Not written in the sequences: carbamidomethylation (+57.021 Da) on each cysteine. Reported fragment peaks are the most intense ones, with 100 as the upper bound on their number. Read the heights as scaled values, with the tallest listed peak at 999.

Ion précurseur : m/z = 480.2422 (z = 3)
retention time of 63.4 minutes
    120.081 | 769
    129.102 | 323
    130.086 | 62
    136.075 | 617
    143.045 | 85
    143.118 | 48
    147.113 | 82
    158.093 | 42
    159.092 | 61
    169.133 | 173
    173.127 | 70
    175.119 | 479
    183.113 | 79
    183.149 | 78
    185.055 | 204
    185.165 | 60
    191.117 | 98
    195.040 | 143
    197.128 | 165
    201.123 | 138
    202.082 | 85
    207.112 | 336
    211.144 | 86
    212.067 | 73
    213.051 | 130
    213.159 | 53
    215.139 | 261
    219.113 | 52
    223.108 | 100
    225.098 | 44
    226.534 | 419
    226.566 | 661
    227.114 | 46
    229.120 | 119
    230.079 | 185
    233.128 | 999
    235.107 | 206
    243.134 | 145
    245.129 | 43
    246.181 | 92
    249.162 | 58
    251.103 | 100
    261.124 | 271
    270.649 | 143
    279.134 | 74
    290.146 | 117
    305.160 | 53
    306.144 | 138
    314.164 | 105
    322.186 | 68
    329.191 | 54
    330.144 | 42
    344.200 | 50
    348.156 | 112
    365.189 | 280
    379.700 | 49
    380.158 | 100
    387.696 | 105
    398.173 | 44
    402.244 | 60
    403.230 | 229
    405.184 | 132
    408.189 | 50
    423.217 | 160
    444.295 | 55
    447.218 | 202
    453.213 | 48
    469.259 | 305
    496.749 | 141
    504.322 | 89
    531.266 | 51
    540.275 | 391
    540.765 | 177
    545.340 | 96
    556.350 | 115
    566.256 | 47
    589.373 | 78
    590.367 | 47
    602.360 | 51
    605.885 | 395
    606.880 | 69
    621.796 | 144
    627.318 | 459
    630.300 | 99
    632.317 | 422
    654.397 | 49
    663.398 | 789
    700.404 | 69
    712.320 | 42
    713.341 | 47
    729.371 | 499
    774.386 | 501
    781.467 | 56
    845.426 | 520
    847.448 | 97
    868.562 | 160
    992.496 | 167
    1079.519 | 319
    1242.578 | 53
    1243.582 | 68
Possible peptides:
  VPYSFAFSHIDR, probability 99%
PTMs: none
Formula: C68H95N17O18
Theoretical neutral mass: 1437.7041 Da
Bond coverage: 10 of 11
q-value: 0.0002
Protein match: MATE family efflux transporter (CBS1_09940, A0ABX5QUE1)
Protein positions: 214-225
Residues the ladder does not order: V1-P2
Ions assigned:
imm F: 120.081
imm Y: 136.075
y1-NH3: 158.093
a2: 169.133
y1: 175.119
b2: 197.128
y4 2+: 270.649
y2: 290.146
y5-H2O 2+: 305.160
SFA internal: 306.144
y5 2+: 314.164
PYS-H2O internal: 330.144
PYS internal: 348.156
YSF-H2O internal: 380.158
y6 2+: 387.696
YSF internal: 398.173
y3: 403.230
y7 2+: 423.217
b4: 447.218
SFAF internal: 453.213
y8 2+: 496.749
y9-H2O 2+: 531.266
y9 2+: 540.275
PYSFA internal: 566.256
y10 2+: 621.796
y5: 627.318
y6: 774.386
y7: 845.426
y8: 992.496
y9: 1079.519
y10: 1242.578
y10 isotope: 1243.582

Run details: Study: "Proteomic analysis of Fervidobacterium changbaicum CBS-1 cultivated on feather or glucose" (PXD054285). Origin (species): Fervidobacterium changbaicum. The sample: strain: CBS-1; genome: CP026721. The proteins had been digested by trypsin. MS used: Orbitrap Exploris 480.